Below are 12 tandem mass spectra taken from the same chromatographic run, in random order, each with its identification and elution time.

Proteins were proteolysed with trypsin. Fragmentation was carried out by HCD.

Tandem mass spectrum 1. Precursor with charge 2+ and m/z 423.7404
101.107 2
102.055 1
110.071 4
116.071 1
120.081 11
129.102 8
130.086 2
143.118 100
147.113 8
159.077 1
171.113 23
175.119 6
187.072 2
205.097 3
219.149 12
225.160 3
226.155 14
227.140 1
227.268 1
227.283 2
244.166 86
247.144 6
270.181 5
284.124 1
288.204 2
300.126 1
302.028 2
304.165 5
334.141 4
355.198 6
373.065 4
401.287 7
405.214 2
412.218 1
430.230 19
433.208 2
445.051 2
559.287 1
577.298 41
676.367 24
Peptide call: GIVFGEPK
Estimated probability: 0.99
Runners-up: none in contention
Matched peaks:
101.107 imm. K
102.055 imm. E
120.081 imm. F
129.102 y1-H2O
130.086 y1-NH3
143.118 a2
147.113 y1
159.077 GE-CO internal
171.113 b2
187.072 GE internal
205.097 FG internal
219.149 VF-CO internal
226.155 y2-H2O
227.140 y2-NH3
244.166 y2
247.144 VF internal
270.181 b3
284.124 GEP internal
304.165 VFG internal
334.141 FGE internal
355.198 y3-H2O
412.218 y4-H2O
430.230 y4
433.208 VFGE internal
559.287 y5-H2O
577.298 y5
676.367 y6
Recorded at 23.0 min

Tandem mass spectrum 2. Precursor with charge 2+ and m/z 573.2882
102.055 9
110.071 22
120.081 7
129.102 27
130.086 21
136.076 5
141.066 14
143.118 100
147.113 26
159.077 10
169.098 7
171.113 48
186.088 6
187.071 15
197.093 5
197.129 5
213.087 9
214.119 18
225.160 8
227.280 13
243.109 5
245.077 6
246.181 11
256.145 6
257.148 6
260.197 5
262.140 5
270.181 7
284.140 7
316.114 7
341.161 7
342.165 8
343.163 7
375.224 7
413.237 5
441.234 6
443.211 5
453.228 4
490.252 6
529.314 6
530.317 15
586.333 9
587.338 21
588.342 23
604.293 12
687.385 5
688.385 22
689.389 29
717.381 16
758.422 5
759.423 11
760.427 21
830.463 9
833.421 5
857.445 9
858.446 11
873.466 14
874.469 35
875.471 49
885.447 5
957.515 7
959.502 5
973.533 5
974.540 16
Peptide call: ADELLNDLDK
Estimated probability: 0.99
Runners-up: none in contention
Matched peaks:
102.055 imm. E
129.102 y1-H2O
130.086 y1-NH3
147.113 y1
159.077 a2
187.071 b2
262.140 y2
316.114 b3
375.224 y3
490.252 y4
604.293 y5
717.381 y6
830.463 y7
959.502 y8
Recorded at 35.9 min

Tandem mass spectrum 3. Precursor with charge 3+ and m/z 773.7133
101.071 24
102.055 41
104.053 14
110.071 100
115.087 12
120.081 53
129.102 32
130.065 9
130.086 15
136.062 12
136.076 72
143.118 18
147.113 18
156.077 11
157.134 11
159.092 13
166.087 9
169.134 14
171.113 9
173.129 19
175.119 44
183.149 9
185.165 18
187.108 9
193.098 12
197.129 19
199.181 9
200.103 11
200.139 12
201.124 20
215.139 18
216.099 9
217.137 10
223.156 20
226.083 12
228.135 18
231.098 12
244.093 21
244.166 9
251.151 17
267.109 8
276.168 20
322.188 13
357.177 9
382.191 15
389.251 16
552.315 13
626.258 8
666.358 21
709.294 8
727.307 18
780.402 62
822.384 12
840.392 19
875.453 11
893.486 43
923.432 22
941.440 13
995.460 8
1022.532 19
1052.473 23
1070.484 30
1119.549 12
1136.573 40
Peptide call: MLHEDTLTEINELNNYLTR
Estimated probability: 0.99
Runners-up: none in contention
Matched peaks:
102.055 imm. E
104.053 imm. M
110.071 imm. H
136.076 imm. Y
175.119 y1
197.129 TL-H2O internal
200.139 IN-CO internal
215.139 TL internal
216.099 NE-CO internal
217.137 a2
223.156 LH-CO internal
226.083 NE-H2O internal
228.135 IN internal
231.098 TE internal
244.093 NE internal
251.151 LH internal
267.109 HE internal
276.168 y2
357.177 EIN internal
382.191 b3
389.251 y3
552.315 y4
626.258 b5
666.358 y5
709.294 b6-H2O
727.307 b6
780.402 y6
822.384 b7-H2O
840.392 b7
893.486 y7
923.432 b8-H2O
941.440 b8
1022.532 y8
1052.473 b9-H2O
1070.484 b9
1119.549 y9-NH3
1136.573 y9
Recorded at 61.7 min

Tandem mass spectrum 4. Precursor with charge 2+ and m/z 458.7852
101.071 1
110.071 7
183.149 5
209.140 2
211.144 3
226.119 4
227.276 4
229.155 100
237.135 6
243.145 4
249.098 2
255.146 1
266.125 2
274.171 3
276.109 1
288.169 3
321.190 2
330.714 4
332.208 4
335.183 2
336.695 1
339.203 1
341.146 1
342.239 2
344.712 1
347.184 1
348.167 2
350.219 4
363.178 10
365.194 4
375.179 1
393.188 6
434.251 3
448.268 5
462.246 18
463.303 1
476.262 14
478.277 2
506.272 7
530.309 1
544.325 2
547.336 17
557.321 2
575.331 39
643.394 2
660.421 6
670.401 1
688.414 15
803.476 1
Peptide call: LPQHVLPL
Estimated probability: 0.98
Runners-up: none in contention
Matched peaks:
101.071 imm. Q
110.071 imm. H
183.149 a2
209.140 HV-CO internal
211.144 b2
226.119 PQ internal
229.155 y2
237.135 HV internal
266.125 QH internal
288.169 b5++
321.190 b3-H2O
339.203 b3
342.239 y3
344.712 b6++
350.219 HVL internal
363.178 PQH internal
365.194 QHV internal
448.268 a4
462.246 PQHV internal
476.262 b4
478.277 QHVL internal
547.336 a5
557.321 b5-H2O
575.331 b5
660.421 a6
670.401 b6-H2O
688.414 b6
803.476 y7
Recorded at 39.2 min

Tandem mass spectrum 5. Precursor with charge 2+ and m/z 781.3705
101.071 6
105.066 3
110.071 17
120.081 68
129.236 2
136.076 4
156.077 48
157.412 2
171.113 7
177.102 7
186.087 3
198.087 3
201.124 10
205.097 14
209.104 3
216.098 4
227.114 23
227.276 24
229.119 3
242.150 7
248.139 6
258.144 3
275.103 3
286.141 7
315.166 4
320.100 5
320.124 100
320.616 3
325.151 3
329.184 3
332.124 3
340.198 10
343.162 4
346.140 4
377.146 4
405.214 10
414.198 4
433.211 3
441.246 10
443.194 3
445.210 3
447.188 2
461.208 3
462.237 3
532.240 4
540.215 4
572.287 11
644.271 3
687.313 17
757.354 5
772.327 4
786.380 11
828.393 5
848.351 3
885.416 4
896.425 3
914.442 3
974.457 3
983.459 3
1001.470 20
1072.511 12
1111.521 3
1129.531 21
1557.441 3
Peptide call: FGDLGASQVDMTLAH
Estimated probability: 0.99
Runners-up: none in contention
Matched peaks:
101.071 imm. Q
110.071 imm. H
120.081 imm. F
156.077 y1
171.113 LG internal
177.102 a2
198.087 SQ-H2O internal
201.124 DL-CO internal
205.097 b2
209.104 y2-H2O
216.098 SQ internal
227.114 y2
229.119 DL internal
242.150 LGA internal
286.141 GDL internal
315.166 SQV internal
320.124 b3
329.184 LGAS internal
340.198 y3
343.162 QVD internal
405.214 a4
433.211 b4
441.246 y4
447.188 VDMT internal
461.208 DMTL internal
572.287 y5
687.313 y6
786.380 y7
896.425 y8-H2O
914.442 y8
983.459 y9-H2O
1001.470 y9
1072.511 y10
1111.521 y11-H2O
1129.531 y11
Recorded at 48.9 min

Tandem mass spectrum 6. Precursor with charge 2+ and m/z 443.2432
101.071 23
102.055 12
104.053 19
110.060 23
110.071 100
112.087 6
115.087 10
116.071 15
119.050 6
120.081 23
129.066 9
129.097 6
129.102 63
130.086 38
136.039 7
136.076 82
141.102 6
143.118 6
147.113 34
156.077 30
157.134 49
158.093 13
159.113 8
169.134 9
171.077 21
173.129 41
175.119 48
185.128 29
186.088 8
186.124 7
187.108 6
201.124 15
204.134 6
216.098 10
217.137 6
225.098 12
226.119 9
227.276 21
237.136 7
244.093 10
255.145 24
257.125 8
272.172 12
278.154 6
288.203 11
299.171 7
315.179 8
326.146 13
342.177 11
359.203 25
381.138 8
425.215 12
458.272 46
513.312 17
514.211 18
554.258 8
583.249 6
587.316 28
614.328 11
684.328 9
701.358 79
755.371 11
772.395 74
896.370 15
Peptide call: IANEVSPR
Estimated probability: 0.99
Runners-up: none in contention
Matched peaks:
102.055 imm. E
112.087 imm. R-NH3
157.134 a2
158.093 y1-NH3
175.119 y1
185.128 b2
255.145 y2-NH3
272.172 y2
299.171 b3
342.177 y3-NH3
359.203 y3
458.272 y4
587.316 y5
684.328 y6-NH3
701.358 y6
755.371 y7-NH3
772.395 y7
Recorded at 8.2 min

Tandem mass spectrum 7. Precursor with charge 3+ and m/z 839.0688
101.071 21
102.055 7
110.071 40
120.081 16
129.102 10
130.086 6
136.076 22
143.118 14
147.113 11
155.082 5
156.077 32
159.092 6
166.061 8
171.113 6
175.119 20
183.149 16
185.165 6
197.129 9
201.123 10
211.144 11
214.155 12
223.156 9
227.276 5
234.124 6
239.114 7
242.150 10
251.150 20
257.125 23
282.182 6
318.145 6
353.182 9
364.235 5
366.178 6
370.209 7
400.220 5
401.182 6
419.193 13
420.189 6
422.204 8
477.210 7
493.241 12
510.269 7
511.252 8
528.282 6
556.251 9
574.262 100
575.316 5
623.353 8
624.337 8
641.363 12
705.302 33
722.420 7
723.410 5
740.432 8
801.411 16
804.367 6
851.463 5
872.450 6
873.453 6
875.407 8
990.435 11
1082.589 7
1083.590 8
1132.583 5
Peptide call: QLQSALVETAQNNQDAVMPGYTH
Estimated probability: 0.99
Runners-up: none in contention
Matched peaks:
101.071 a1
102.055 imm. E
110.071 imm. H
136.076 imm. Y
143.118 AV-CO internal
155.082 PG internal
156.077 y1
171.113 AV internal
214.155 a2
239.114 y2-H2O
242.150 b2
257.125 y2
318.145 PGY internal
353.182 b3-NH3
370.209 b3
400.220 LQSA internal
419.193 PGYT internal
420.189 y3
477.210 y4
510.269 b5-H2O
511.252 b5-NH3
528.282 b5
556.251 y5-H2O
574.262 y5
623.353 b6-H2O
624.337 b6-NH3
641.363 b6
705.302 y6
722.420 b7-H2O
723.410 b7-NH3
740.432 b7
804.367 y7
851.463 b8-H2O
875.407 y8
990.435 y9
Recorded at 47.2 min

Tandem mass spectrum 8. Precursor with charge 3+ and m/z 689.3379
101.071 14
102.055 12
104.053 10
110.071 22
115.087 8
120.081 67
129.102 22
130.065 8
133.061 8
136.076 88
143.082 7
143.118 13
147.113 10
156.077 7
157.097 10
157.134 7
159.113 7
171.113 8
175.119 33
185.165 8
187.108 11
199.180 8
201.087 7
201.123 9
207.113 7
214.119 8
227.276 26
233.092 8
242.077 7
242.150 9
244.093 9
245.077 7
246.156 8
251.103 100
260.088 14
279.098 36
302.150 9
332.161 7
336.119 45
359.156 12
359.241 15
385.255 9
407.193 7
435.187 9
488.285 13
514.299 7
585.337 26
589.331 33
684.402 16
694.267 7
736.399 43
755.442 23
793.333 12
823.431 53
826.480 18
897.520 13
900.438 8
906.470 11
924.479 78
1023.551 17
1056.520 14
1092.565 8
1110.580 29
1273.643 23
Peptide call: DYGVGSDVYSVTSFTELAR
Estimated probability: 0.90
Runners-up: none in contention
Matched peaks:
102.055 imm. E
120.081 imm. F
129.102 GV-CO internal
136.076 imm. Y
157.097 GV internal
159.113 SV-CO internal
175.119 y1
187.108 SV internal
201.123 VT internal
214.119 GVG internal
242.077 GSD-H2O internal
246.156 y2
251.103 a2
260.088 GSD internal
279.098 b2
336.119 b3
359.156 VGSD internal
359.241 y3
407.193 a4
435.187 b4
488.285 y4
589.331 y5
694.267 b7
736.399 y6
793.333 b8
823.431 y7
906.470 y8-H2O
924.479 y8
1023.551 y9
1092.565 y10-H2O
1110.580 y10
1273.643 y11
Recorded at 95.0 min

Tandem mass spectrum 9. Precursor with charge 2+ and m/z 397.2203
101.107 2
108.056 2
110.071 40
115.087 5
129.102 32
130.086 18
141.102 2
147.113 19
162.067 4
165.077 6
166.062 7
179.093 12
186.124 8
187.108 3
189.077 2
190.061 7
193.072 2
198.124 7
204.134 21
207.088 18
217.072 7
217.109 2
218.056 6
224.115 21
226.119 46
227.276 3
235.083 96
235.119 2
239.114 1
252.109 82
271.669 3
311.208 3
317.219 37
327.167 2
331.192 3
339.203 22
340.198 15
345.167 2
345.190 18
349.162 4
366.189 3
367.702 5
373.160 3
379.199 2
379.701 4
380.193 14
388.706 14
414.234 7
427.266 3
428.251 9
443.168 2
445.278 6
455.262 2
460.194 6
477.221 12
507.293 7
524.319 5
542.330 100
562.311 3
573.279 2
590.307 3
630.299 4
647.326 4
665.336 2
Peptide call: NHPQLGK
Estimated probability: 0.99
Runners-up: none in contention
Matched peaks:
101.107 imm. K
110.071 imm. H
129.102 y1-H2O
130.086 y1-NH3
147.113 y1
186.124 y2-H2O
187.108 y2-NH3
198.124 PQ-CO internal
204.134 y2
224.115 a2
226.119 PQ internal
235.083 b2-NH3
235.119 HP internal
239.114 b4++
252.109 b2
271.669 y5++
317.219 y3
339.203 PQL internal
340.198 y6++
349.162 b3
388.706 precursor-NH3++
427.266 y4-H2O
428.251 y4-NH3
445.278 y4
460.194 b4-NH3
477.221 b4
542.330 y5
562.311 a5
573.279 b5-NH3
590.307 b5
630.299 b6-NH3
647.326 b6
Recorded at 0.0 min

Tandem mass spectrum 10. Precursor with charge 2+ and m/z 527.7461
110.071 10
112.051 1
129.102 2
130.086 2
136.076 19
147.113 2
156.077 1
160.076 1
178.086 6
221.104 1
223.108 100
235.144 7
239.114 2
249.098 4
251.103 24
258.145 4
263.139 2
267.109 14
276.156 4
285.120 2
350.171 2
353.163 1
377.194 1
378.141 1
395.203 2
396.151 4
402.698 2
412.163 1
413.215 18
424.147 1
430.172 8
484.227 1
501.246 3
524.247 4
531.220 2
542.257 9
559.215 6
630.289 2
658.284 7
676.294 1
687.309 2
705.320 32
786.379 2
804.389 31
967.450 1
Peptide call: SYVYEHEK
Estimated probability: 0.99
Runners-up: none in contention
Matched peaks:
110.071 imm. H
129.102 y1-H2O
130.086 y1-NH3
136.076 imm. Y
147.113 y1
223.108 a2
235.144 YV-CO internal
239.114 EH-CO internal
249.098 EH-H2O internal
251.103 b2
258.145 y2-H2O
263.139 YV internal
267.109 EH internal
276.156 y2
350.171 b3
353.163 y5++
378.141 EHE-H2O internal
395.203 y3-H2O
396.151 EHE internal
402.698 y6++
412.163 YEH-H2O internal
413.215 y3
430.172 YEH internal
484.227 y7++
524.247 y4-H2O
542.257 y4
559.215 YEHE internal
687.309 y5-H2O
705.320 y5
786.379 y6-H2O
804.389 y6
967.450 y7
Recorded at 4.9 min

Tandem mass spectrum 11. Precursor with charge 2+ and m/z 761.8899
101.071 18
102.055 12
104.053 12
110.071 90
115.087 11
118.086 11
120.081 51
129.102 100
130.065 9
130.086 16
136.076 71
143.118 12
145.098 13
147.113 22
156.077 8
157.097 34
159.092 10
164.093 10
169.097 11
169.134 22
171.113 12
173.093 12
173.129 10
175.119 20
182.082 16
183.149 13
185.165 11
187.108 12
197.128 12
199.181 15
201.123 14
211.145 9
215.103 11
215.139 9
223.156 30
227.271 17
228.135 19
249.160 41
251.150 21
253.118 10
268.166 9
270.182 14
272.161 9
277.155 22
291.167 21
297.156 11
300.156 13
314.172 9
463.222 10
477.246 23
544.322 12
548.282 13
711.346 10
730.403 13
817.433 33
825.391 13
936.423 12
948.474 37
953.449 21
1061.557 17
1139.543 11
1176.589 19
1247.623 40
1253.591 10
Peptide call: [Carbamyl]-LINSVQNYAWGSK
Estimated probability: 0.90
Runners-up: none in contention
Matched peaks:
101.071 imm. Q
129.102 a1
130.086 y1-NH3
136.076 imm. Y
147.113 y1
157.097 b1
159.092 imm. W
270.182 b2
291.167 y3
477.246 y4
548.282 y5
711.346 y6
825.391 y7
936.423 y8-NH3
953.449 y8
1139.543 y10
1253.591 y11
Recorded at 69.5 min

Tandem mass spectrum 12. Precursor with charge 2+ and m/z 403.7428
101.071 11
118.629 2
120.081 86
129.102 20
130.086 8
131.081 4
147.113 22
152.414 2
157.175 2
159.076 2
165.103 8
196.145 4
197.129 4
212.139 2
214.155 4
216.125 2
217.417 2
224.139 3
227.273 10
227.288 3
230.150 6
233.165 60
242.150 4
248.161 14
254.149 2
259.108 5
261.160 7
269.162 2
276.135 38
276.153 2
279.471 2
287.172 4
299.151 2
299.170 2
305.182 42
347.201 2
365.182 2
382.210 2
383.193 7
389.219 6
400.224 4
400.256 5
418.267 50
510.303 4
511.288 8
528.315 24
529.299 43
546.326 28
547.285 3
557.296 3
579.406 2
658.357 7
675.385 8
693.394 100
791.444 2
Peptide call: IFQLGTK
Estimated probability: 0.99
Runners-up: none in contention
Matched peaks:
101.071 imm. Q
120.081 imm. F
129.102 y1-H2O
130.086 y1-NH3
131.081 GT-CO internal
147.113 y1
159.076 GT internal
214.155 QL-CO internal
230.150 y2-H2O
233.165 a2
242.150 QL internal
248.161 y2
261.160 b2
276.135 FQ internal
287.172 y3-H2O
299.170 QLG internal
305.182 y3
347.201 y6++
389.219 b3
400.256 y4-H2O
418.267 y4
528.315 y5-H2O
529.299 y5-NH3
546.326 y5
675.385 y6-H2O
693.394 y6
Recorded at 21.8 min